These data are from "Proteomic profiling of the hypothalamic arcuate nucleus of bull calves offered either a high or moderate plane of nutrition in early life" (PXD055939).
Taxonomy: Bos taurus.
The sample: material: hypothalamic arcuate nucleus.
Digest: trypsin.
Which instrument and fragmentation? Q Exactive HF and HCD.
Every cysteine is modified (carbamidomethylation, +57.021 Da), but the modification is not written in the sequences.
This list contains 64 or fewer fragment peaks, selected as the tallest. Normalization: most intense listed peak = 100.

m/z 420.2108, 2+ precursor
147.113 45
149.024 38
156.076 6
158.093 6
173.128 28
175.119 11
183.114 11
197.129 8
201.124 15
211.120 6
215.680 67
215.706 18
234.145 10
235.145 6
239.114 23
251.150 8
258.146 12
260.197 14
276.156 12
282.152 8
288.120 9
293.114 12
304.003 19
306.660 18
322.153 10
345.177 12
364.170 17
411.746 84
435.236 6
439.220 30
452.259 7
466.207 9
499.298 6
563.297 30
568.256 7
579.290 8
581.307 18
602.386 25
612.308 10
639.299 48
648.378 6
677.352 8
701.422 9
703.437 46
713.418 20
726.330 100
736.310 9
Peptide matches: {"LSAEYEK": 0.99}
PTMs: none | Molecular formula: C37H58N8O14 | Theoretical neutral mass: 838.4072 Da | Explained intensity: 34% | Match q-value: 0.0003 | Species: Bos taurus | Measured neutral mass: 838.407 Da | Residues whose order the peaks leave open: none
Explained peaks: 147.113 (y(1)); 173.128 (a(2)); 183.114 (b(2)-H2O); 201.124 (b(2)); 258.146 (y(2)-H2O); 276.156 (y(2)); 288.120 (int SAE); 439.220 (y(3)); 568.256 (y(4)); 639.299 (y(5)); 726.330 (y(6))